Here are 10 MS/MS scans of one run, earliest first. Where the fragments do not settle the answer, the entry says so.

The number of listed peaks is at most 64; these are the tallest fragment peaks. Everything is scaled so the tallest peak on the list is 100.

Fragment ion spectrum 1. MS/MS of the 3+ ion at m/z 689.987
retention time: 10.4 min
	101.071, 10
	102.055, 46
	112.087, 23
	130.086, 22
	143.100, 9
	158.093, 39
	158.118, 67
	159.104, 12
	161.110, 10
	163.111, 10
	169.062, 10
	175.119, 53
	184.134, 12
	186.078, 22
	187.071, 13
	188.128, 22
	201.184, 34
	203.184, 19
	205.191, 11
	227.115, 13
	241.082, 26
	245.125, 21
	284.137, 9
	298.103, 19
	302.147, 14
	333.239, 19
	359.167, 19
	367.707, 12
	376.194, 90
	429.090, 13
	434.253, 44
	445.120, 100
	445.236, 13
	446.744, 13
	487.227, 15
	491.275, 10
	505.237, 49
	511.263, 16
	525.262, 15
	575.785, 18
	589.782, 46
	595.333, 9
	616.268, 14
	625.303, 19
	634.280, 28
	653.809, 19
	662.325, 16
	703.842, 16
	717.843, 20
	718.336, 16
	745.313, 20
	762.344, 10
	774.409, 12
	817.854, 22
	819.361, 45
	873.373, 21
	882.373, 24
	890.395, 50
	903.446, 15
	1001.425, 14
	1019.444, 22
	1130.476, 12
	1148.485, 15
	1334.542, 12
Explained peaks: 175.119 is y1 | 376.194 is y4 | 505.237 is y5 | 634.280 is y6 | 762.344 is y7 | 819.361 is y8 | 890.395 is y9 | 1019.444 is y10 | 1148.485 is y11 | 1334.542 is y13 | 817.854 is y16^2 | 434.253 is b1 | 491.275 is b2 | 367.707 is b4^2 | 525.262 is b7^2 | 589.782 is b8^2 | 625.303 is b9^2 | 653.809 is b10^2 | 717.843 is b11^2 | 158.093 is y1-NH3 | 245.125 is y2-NH3 | 302.147 is y3-NH3 | 359.167 is y4-NH3 | 487.227 is y5-H2O | 616.268 is y6-H2O | 745.313 is y7-NH3 | 873.373 is y9-NH3 | 1001.425 is y10-H2O | 1130.476 is y11-H2O | 774.409 is b5-NH3 | 903.446 is b6-NH3 | 169.062 is GE-H2O internal | 187.071 is GE internal | 101.071 is immonium Q | 102.055 is immonium E | 112.087 is immonium R-NH3 | 718.336 is b11^2 iso1
Potential peptides:
- [iTRAQ8plex]-EGSRGEEEAGQEEGGSR 99%
PTMs: an iTRAQ 8-plex tag on the N-terminus
Share of listed intensity explained: 61%

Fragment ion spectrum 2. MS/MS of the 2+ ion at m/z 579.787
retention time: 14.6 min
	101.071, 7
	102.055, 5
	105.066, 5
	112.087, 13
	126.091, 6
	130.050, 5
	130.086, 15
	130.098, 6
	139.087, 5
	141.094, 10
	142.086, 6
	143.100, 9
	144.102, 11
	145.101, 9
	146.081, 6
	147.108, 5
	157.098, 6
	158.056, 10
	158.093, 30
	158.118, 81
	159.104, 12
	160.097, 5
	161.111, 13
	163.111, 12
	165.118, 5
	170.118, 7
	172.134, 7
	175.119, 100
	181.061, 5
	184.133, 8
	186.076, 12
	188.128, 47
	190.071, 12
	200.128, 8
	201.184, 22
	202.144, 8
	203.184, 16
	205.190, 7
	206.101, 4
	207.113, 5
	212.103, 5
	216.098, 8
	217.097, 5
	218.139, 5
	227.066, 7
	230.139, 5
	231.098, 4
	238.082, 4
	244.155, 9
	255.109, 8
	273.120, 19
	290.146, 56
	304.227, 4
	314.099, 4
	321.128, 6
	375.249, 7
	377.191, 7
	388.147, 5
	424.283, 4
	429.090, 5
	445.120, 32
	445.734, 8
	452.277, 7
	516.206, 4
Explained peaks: 175.119 is y1 | 290.146 is y2 | 452.277 is b1 | 158.093 is y1-NH3 | 273.120 is y2-NH3 | 388.147 is y3-NH3 | 516.206 is y4-NH3 | 424.283 is a1 | 101.071 is immonium Q | 112.087 is immonium R-NH3
Potential peptides:
- [iTRAQ8plex]-FSSQDDR 98%
PTMs: an iTRAQ 8-plex tag on the N-terminus
Share of listed intensity explained: 31%

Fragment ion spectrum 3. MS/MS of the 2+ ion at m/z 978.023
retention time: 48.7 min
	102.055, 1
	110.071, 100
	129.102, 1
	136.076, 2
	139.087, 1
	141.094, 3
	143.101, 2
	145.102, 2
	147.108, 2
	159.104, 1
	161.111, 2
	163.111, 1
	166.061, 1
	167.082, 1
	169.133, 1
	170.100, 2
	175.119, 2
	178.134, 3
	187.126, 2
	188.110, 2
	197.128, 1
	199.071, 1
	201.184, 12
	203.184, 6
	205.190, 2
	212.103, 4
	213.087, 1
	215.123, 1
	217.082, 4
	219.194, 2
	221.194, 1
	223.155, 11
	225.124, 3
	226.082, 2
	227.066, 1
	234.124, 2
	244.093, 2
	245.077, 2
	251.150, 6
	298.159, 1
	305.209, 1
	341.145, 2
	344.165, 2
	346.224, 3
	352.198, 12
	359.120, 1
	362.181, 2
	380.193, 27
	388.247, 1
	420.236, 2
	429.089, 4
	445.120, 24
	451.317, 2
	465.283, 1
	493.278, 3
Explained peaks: 451.317 is y1 | 380.193 is b3 | 493.278 is b4 | 225.124 is b2-H2O | 362.181 is b3-H2O | 102.055 is a1 | 352.198 is a3 | 465.283 is a4 | 169.133 is VP-CO internal | 197.128 is VP internal | 199.071 is TD-H2O internal | 212.103 is PN internal | 217.082 is TD internal | 223.155 is LH-CO internal | 226.082 is EN-H2O internal | 227.066 is DE-H2O internal | 244.093 is EN internal | 245.077 is DE internal | 251.150 is LH internal | 341.145 is PNE internal | 359.120 is DEN internal | 110.071 is immonium H | 305.209 is cleaved tag
Potential peptides:
- [Acetyl]-SLHILTDENVPNEK[iTRAQ8plex] 60%

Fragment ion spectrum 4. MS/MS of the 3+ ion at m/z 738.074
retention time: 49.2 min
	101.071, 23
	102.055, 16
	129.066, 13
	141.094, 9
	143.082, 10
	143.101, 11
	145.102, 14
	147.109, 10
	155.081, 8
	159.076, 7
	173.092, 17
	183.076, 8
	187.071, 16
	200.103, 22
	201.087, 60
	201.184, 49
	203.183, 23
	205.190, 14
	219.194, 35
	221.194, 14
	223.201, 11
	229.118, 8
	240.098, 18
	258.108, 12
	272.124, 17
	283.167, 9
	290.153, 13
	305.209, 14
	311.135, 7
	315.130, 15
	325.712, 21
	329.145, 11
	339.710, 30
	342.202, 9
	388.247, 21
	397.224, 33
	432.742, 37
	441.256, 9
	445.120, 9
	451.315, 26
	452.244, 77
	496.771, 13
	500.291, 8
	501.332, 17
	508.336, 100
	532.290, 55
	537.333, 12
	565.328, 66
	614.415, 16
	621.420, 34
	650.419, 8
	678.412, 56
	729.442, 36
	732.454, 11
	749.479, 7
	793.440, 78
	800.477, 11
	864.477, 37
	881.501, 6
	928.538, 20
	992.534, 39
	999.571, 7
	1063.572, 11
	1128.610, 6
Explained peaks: 451.315 is y1 | 508.336 is y2 | 621.420 is y3 | 749.479 is y4 | 452.244 is b1 | 565.328 is b2 | 678.412 is b3 | 793.440 is b4 | 864.477 is b5 | 992.534 is b6 | 1063.572 is b7 | 732.454 is y4-NH3 | 501.332 is b2-CH4SO | 614.415 is b3-CH4SO | 729.442 is b4-CH4SO | 800.477 is b5-CH4SO | 928.538 is b6-CH4SO | 999.571 is b7-CH4SO | 1128.610 is b8-CH4SO | 537.333 is a2 | 650.419 is a3 | 272.124 is AEA internal | 311.135 is QAE-H2O internal | 315.130 is DAQ internal | 329.145 is QAE internal | 342.202 is LID internal | 101.071 is immonium Q | 102.055 is immonium E | 305.209 is cleaved tag
Potential peptides:
- [iTRAQ8plex]-M[Oxidation]LIDAQAEAAEQLGK[iTRAQ8plex] 99%
PTMs: an iTRAQ 8-plex tag on the N-terminus, oxidation on M1 and an iTRAQ 8-plex tag on K15
Share of listed intensity explained: 55%

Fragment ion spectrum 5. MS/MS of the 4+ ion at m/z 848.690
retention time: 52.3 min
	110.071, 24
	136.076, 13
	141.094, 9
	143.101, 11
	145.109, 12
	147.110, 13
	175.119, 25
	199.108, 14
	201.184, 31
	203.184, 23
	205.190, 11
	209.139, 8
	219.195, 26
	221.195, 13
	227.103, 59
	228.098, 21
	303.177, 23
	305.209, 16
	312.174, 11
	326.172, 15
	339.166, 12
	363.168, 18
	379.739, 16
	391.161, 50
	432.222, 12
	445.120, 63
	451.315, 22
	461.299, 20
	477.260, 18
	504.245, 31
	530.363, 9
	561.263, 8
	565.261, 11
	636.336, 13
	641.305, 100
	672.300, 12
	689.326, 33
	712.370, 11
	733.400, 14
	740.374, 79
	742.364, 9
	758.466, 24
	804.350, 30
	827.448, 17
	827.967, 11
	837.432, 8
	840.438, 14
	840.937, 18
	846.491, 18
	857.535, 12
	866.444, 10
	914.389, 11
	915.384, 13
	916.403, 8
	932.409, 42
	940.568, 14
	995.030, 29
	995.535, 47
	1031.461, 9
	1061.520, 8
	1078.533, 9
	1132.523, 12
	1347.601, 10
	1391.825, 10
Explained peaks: 175.119 is y1 | 303.177 is y2 | 432.222 is y3 | 561.263 is y4 | 689.326 is y5 | 804.350 is y6 | 932.409 is y7 | 1132.523 is y9 | 995.030 is y14^2 | 228.098 is b2 | 391.161 is b3 | 504.245 is b4 | 641.305 is b5 | 740.374 is b6 | 837.432 is b7 | 1078.533 is b10 | 672.300 is y5-NH3 | 914.389 is y7-H2O | 915.384 is y7-NH3 | 742.364 is b14-NH3^2 | 363.168 is a3 | 712.370 is a6 | 199.108 is PE-CO internal | 227.103 is PE internal | 326.172 is PEV internal | 339.166 is PPGS internal | 530.363 is PK[iTRAQ8plex] internal | 565.261 is PPGSPE internal | 758.466 is EVPK[iTRAQ8plex] internal | 857.535 is PK[iTRAQ8plex]LDV internal | 110.071 is immonium H | 136.076 is immonium Y | 305.209 is cleaved tag | 995.535 is y14^2 iso1
Potential peptides:
- [Acetyl]-ANYIHVPPGSPEVPK[iTRAQ8plex]LDVTVQDQEEQR 99%
PTMs: acetylation on the N-terminus and an iTRAQ 8-plex tag on K15
Share of listed intensity explained: 63%

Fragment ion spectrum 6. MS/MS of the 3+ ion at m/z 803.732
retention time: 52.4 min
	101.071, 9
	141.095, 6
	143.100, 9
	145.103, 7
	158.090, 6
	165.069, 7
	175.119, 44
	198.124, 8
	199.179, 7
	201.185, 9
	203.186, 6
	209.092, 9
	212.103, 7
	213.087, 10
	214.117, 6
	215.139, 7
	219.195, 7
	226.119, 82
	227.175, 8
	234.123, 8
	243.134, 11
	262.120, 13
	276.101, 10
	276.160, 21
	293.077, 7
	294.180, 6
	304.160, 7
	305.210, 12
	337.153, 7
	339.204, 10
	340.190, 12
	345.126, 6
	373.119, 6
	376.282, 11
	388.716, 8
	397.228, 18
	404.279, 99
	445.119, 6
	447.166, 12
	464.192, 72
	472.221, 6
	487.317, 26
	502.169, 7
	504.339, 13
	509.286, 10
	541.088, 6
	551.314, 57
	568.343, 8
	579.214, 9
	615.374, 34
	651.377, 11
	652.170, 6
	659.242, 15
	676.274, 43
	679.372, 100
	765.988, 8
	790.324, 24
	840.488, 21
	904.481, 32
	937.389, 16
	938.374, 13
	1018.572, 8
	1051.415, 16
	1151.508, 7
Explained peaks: 175.119 is y1 | 304.160 is y2 | 464.192 is y3 | 579.214 is y4 | 676.274 is y5 | 790.324 is y6 | 937.389 is y7 | 1051.415 is y8 | 404.279 is b1 | 551.314 is b2 | 679.372 is b3 | 904.481 is b5 | 158.090 is y1-NH3 | 447.166 is y3-NH3 | 659.242 is y5-NH3 | 487.317 is b2-CH4SO | 615.374 is b3-CH4SO | 840.488 is b5-CH4SO | 376.282 is a1 | 651.377 is a3 | 198.124 is QP-CO internal | 199.179 is IL-CO internal | 212.103 is NP internal | 213.087 is PD internal | 214.117 is VN internal | 215.139 is LE-CO internal | 226.119 is QP internal | 227.175 is IL internal | 234.123 is NF-CO internal | 243.134 is LE internal | 262.120 is NF internal | 276.101 is M[Oxidation]Q internal | 339.204 is PQI internal | 373.119 is PDC[Carbamidomethyl] internal | 101.071 is immonium Q | 305.210 is cleaved tag
Potential peptides:
- [iTRAQ8plex]-VM[Oxidation]QPQILEVNFNPDC[Carbamidomethyl]ER 99%
PTMs: an iTRAQ 8-plex tag on the N-terminus, oxidation on M2 and carbamidomethylation on C15
Share of listed intensity explained: 78%

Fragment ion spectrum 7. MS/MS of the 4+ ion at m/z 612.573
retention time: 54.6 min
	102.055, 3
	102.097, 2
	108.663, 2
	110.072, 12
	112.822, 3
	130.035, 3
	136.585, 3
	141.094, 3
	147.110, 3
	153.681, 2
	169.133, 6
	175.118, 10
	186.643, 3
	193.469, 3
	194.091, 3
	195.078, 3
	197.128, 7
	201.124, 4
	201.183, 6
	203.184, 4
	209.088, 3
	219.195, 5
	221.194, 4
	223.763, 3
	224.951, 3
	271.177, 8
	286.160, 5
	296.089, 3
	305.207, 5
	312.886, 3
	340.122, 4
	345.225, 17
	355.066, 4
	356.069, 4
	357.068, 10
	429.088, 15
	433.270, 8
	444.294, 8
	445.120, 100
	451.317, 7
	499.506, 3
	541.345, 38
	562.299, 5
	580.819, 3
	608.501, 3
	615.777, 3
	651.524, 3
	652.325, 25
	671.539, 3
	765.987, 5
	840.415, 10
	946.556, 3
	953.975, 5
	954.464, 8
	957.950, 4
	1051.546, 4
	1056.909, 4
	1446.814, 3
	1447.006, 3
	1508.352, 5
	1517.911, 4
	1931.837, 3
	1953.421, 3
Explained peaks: 175.118 is y1 | 345.225 is y3 | 444.294 is y4 | 541.345 is y5 | 271.177 is y5^2 | 433.270 is b1 | 1051.546 is b7 | 652.325 is b9^2 | 953.975 is b14^2 | 340.122 is SHD internal | 102.055 is immonium E | 110.072 is immonium H | 305.207 is cleaved tag | 954.464 is b14^2 iso1
Potential peptides:
- [iTRAQ8plex]-QETSLTSHDLFDIDPVVAR 90%
PTMs: an iTRAQ 8-plex tag on the N-terminus
Share of listed intensity explained: 34%

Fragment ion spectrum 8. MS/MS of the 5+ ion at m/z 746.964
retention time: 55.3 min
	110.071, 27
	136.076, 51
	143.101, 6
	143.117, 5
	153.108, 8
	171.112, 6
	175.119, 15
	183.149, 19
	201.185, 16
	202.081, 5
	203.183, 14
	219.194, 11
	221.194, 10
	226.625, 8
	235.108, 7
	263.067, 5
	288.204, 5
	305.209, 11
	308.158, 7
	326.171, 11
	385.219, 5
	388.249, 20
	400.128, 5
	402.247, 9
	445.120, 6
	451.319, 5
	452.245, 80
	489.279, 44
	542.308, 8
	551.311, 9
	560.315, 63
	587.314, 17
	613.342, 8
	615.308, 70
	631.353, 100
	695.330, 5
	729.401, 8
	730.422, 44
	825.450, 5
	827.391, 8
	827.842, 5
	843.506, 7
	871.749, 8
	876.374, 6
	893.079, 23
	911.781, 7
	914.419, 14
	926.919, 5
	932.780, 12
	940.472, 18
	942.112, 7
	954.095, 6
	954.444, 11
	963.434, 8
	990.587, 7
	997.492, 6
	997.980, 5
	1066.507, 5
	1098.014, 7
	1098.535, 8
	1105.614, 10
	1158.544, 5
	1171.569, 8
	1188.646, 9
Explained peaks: 175.119 is y1 | 288.204 is y2 | 402.247 is y3 | 489.279 is y4 | 560.315 is y5 | 631.353 is y6 | 730.422 is y7 | 843.506 is y8 | 990.587 is y9 | 1105.614 is y10 | 926.919 is y16^2 | 452.245 is b1 | 615.308 is b2 | 825.450 is b4 | 940.472 is b5 | 997.492 is b11^2 | 1098.014 is b13^2 | 1171.569 is b14^2 | 914.419 is b17^3 | 963.434 is b18^3 | 385.219 is y3-NH3 | 542.308 is y5-H2O | 613.342 is y6-H2O | 1188.646 is y11-CH4SO | 551.311 is b2-CH4SO | 587.314 is a2 | 143.117 is VA-CO internal | 171.112 is VA internal | 202.081 is SN internal | 263.067 is M[Oxidation]D internal | 326.171 is PID internal | 400.128 is HM[Oxidation]D internal | 110.071 is immonium H | 136.076 is immonium Y | 305.209 is cleaved tag | 997.980 is b11^2 iso1
Potential peptides:
- [iTRAQ8plex]-M[Oxidation]YPIDFEK[iTRAQ8plex]DDDSNFHM[Oxidation]DFIVAASNLR 99%
PTMs: an iTRAQ 8-plex tag on the N-terminus, oxidation on M1, an iTRAQ 8-plex tag on K8 and oxidation on M16
Share of listed intensity explained: 73%

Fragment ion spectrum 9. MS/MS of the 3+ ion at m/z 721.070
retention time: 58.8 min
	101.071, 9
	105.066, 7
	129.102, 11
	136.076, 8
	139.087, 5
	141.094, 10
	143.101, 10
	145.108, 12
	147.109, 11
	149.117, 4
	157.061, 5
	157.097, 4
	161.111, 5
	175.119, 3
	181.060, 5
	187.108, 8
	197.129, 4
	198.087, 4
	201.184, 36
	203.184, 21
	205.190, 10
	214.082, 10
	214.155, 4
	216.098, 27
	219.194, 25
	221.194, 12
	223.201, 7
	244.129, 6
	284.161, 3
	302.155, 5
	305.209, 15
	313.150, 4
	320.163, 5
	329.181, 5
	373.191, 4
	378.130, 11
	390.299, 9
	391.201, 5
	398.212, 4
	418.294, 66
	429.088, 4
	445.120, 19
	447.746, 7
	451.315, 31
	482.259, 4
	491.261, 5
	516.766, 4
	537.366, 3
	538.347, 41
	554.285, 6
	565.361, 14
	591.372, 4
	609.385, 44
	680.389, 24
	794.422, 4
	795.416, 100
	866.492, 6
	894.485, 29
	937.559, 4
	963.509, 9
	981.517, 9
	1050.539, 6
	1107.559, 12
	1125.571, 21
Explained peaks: 451.315 is y1 | 538.347 is y2 | 609.385 is y3 | 937.559 is y6 | 418.294 is b1 | 565.361 is b2 | 680.389 is b3 | 795.416 is b4 | 894.485 is b5 | 981.517 is b6 | 1125.571 is b8 | 591.372 is y3-H2O | 963.509 is b6-H2O | 1050.539 is b7-H2O | 1107.559 is b8-H2O | 390.299 is a1 | 537.366 is a2 | 866.492 is a5 | 129.102 is GV-CO internal | 157.097 is GV internal | 187.108 is VS internal | 198.087 is SQ-H2O internal | 216.098 is SQ internal | 244.129 is SGV internal | 329.181 is SQL internal | 378.130 is FDD internal | 101.071 is immonium Q | 305.209 is cleaved tag
Potential peptides:
- [iTRAQ8plex]-IFDDVSSGVSQLASK[iTRAQ8plex] 99%
PTMs: an iTRAQ 8-plex tag on the N-terminus and an iTRAQ 8-plex tag on K15
Share of listed intensity explained: 64%

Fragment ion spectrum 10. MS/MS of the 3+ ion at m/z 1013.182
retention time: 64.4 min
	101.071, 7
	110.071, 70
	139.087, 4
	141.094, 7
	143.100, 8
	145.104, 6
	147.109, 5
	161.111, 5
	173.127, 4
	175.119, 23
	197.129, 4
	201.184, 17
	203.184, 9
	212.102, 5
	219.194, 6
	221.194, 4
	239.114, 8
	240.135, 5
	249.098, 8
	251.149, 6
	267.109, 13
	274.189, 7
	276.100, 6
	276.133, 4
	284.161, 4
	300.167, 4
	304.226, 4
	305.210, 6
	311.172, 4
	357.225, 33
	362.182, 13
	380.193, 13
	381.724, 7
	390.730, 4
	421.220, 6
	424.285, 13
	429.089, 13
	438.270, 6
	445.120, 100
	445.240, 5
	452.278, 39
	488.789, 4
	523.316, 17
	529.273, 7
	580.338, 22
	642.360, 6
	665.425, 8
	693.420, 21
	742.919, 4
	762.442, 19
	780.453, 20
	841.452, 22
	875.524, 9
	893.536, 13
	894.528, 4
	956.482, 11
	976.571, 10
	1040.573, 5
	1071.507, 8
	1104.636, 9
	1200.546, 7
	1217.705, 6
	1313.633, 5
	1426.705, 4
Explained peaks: 175.119 is y1 | 274.189 is y2 | 421.220 is y3 | 452.278 is b1 | 523.316 is b2 | 580.338 is b3 | 693.420 is b4 | 780.453 is b5 | 893.536 is b6 | 1040.573 is b7 | 357.225 is y3-CH4SO | 529.273 is y5-CH4SO | 642.360 is y6-CH4SO | 841.452 is y8-CH4SO | 956.482 is y9-CH4SO | 1071.507 is y10-CH4SO | 1200.546 is y11-CH4SO | 1313.633 is y12-CH4SO | 1426.705 is y13-CH4SO | 762.442 is b5-H2O | 875.524 is b6-H2O | 976.571 is b7-CH4SO | 1104.636 is b8-CH4SO | 1217.705 is b9-CH4SO | 424.285 is a1 | 665.425 is a4 | 362.182 is LHE-H2O internal | 380.193 is LHE internal | 101.071 is immonium Q | 110.071 is immonium H | 305.210 is cleaved tag | 894.528 is b6 iso1
Potential peptides:
- [iTRAQ8plex]-FAGLSLM[Oxidation]QLHELLEDDAQLGDM[Oxidation]VR 90%
PTMs: an iTRAQ 8-plex tag on the N-terminus, oxidation on M7 and oxidation on M22
Share of listed intensity explained: 62%

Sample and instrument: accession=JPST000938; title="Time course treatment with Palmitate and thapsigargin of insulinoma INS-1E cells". Organism: Rattus rattus. Experimental condition: material: INS-1E insulinoma cells; strain: INS-1E. Peptides were generated by digestion with trypsin. Instrument used: LTQ Orbitrap Velos. Fragmentation used: HCD.